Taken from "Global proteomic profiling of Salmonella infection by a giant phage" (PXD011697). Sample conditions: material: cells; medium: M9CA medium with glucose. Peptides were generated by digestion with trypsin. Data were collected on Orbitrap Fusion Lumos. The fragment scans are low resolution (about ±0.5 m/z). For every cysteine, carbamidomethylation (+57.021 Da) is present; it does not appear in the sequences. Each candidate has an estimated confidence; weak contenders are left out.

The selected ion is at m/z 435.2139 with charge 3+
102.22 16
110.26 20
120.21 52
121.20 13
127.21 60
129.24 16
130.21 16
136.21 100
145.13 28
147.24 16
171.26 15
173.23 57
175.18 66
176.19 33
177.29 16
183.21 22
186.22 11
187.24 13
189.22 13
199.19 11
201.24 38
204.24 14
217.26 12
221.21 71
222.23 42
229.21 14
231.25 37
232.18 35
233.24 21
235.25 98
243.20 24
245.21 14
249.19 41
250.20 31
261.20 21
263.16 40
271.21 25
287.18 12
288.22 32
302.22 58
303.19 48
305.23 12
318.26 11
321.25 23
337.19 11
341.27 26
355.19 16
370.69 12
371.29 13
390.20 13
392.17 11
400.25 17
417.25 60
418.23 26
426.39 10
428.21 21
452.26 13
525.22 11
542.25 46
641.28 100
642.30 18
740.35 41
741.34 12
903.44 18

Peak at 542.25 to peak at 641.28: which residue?
The gap is 99.03, which matches valine (V), residue mass 99.07.

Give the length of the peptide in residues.
Residues: 12.

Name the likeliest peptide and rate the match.
GDEVYVVNSHGK (0.99)

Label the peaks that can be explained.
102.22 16 ?
110.26 20 immonium H
120.21 52 ?
121.20 13 ?
127.21 60 ?
129.24 16 ?
130.21 16 y1-NH3
136.21 100 immonium Y
145.13 28 a2
147.24 16 y1
171.26 15 y3^2
173.23 57 b2
175.18 66 ?
176.19 33 ?
177.29 16 ?
183.21 22 ?
186.22 11 y2-H2O
187.24 13 ?
189.22 13 ?
199.19 11 ?
201.24 38 ?
204.24 14 y2
217.26 12 ?
221.21 71 ?
222.23 42 ?
229.21 14 ?
231.25 37 ?
232.18 35 ?
233.24 21 ?
235.25 98 ?
243.20 24 ?
245.21 14 ?
249.19 41 ?
250.20 31 ?
261.20 21 ?
263.16 40 ?
271.21 25 ?
287.18 12 ?
288.22 32 ?
302.22 58 b3
303.19 48 ?
305.23 12 ?
318.26 11 ?
321.25 23 y6^2
337.19 11 ?
341.27 26 y3
355.19 16 ?
370.69 12 y7^2
371.29 13 ?
390.20 13 ?
392.17 11 ?
400.25 17 ?
417.25 60 ?
418.23 26 ?
426.39 10 ?
428.21 21 y4
452.26 13 y8^2
525.22 11 y5-NH3
542.25 46 y5
641.28 100 y6
642.30 18 y6+i
740.35 41 y7
741.34 12 y7+i
903.44 18 y8

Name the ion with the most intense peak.
Ion: y6. m/z: 641.28. Corresponds to the last 6 residues (VNSHGK), charge 1+.

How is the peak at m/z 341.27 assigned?
m/z 341.27 is assigned as y3, that is, the last 3 residues (HGK), charge 1+.

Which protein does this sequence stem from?
Uncharacterized protein (SPN3US_0004, G5DE97), residues 256 to 267.

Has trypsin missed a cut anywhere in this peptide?
No missed sites.